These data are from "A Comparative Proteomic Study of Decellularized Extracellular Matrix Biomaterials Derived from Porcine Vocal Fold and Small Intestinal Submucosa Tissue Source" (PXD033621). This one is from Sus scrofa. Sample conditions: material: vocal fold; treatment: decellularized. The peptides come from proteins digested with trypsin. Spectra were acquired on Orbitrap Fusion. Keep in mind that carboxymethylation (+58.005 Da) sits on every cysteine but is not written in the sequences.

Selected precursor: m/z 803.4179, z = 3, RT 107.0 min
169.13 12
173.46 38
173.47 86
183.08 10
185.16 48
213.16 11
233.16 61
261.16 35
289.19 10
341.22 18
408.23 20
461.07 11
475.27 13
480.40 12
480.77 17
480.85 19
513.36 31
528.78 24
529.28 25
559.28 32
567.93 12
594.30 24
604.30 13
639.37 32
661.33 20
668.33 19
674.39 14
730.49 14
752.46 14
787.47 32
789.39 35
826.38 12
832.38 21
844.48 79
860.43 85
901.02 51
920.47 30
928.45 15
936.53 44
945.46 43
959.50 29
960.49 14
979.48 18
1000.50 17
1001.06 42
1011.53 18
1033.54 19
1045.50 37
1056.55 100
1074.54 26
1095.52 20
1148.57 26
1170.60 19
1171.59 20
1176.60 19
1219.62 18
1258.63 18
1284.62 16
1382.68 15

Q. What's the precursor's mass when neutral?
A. Neutral mass = 3 × (m/z − 1.00728) = 2407.232 Da.

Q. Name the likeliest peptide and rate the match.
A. FLFVDKNFINNPVAQADWAAK
Est. probability: 99%

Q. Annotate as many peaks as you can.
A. 233.16 = a2; 261.16 = b2; 289.19 = y3; 408.23 = b3; 475.27 = y4; 528.78 = y10²⁺; 529.28 = y10²⁺ isotope; 604.30 = b5-H2O; 661.33 = y6; 668.33 = b11-NH3²⁺; 789.39 = y7; 860.43 = y8; 959.50 = y9; 1011.53 = b8; 1056.55 = y10; 1074.54 = y19²⁺; 1170.60 = y11; 1284.62 = y12

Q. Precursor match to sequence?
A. Calculation gives m/z 803.4181, hence an error of -0.2 ppm.

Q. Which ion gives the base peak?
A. The peak at m/z 1056.55 is assigned to y10, which represents the last 10 residues (PVAQADWAAK), charge 1+.

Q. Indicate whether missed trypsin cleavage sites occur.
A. Missed cleavages: 1; C-terminal to K6.